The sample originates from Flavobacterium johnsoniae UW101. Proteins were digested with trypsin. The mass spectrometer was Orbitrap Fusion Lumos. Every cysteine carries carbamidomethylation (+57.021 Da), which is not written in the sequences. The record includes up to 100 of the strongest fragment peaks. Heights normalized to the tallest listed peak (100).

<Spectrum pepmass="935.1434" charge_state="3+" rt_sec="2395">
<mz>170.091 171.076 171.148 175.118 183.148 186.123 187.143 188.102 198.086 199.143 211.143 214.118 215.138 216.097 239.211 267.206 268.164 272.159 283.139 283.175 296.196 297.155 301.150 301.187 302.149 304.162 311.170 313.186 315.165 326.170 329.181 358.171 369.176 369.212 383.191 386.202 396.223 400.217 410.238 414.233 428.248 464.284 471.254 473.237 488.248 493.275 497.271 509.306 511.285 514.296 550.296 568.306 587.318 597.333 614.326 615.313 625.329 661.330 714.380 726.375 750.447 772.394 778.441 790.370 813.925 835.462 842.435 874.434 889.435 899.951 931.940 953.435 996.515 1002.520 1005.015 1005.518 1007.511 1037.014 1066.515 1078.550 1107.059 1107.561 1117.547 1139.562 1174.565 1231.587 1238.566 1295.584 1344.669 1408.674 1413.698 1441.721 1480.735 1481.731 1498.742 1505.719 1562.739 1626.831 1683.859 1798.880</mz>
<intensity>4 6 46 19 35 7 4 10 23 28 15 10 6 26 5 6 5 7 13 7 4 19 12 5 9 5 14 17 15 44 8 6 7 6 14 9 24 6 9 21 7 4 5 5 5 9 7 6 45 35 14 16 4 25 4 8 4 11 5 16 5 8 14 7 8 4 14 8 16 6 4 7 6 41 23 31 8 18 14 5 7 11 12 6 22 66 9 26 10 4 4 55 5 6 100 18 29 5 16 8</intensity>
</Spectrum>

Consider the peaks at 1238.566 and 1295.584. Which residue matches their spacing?
Gap 57.018: glycine (G), residue mass 57.021.

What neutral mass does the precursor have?
By the relation M = (m/z − 1.00728) × 3, M is 2802.408 Da.

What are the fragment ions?
175.118 (y1 +R), 304.162 (y2 +E), 514.296 (y4 +PL), 661.330 (y5 +M(ox)), 790.370 (y6 +E), 953.435 (y7 +Y), 1066.515 (y8 +L), 1238.566 (y10 +GD), 1295.584 (y11 +G), 1408.674 (y12 +I), 1505.719 (y13 +P), 1562.739 (y14 +G), 874.434 (y16^2 +GK), 931.940 (y17^2 +D), 1037.014 (y19^2 +PI), 199.143 (b2 +VV), 313.186 (b3 +N), 414.233 (b4 +T), 400.217 (y3-NH3), 497.271 (y4-NH3), 597.333 (y5-CH4SO), 726.375 (y6-CH4SO), 889.435 (y7-CH4SO), 1002.520 (y8-CH4SO), 1117.547 (y9-CH4SO), 1174.565 (y10-CH4SO), 1231.587 (y11-CH4SO), 1344.669 (y12-CH4SO), 1441.721 (y13-CH4SO), 1498.742 (y14-CH4SO), 1626.831 (y15-CH4SO), 1683.859 (y16-CH4SO), 842.435 (y16-CH4SO^2), 1798.880 (y17-CH4SO), 899.951 (y17-CH4SO^2), 1005.015 (y19-CH4SO^2), 396.223 (b4-H2O), 509.306 (b5-H2O), 714.380 (b7-NH3), 171.148 (a2), 268.164 (GPI internal), 272.159 (TLG internal), 283.175 (KGP internal), 297.155 (VNT-H2O internal), 301.150 (DGK internal), 302.149 (GFP internal), 311.170 (NTL-H2O internal), 315.165 (VNT internal), 326.170 (PID internal), 329.181 (NTL internal), 358.171 (DGKG internal), 383.191 (PIDG internal), 386.202 (NTLG internal), 428.248 (VNTL internal), 473.237 (FPID internal), 511.285 (PIDGK internal), 568.306 (PIDGKG internal), 1005.518 (y19-CH4SO^2 M+1)

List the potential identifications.
VVNTLGFPIDGKGPIGGDLYEM(ox)PLER (near certain, 99%)

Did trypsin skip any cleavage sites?
1 missed: after K12.

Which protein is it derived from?
ATP synthase subunit alpha (atpA, A5FL34), residues 108 to 133.

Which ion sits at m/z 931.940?
m/z 931.940 represents y17^2, namely the last 17 residues (DGKGPIGGDLYEMPLER), charge 2+.

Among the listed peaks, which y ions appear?
y1, y2, y4, y5, y6, y7, y8, y10, y11, y12, y13, y14, y16, y17 and y19.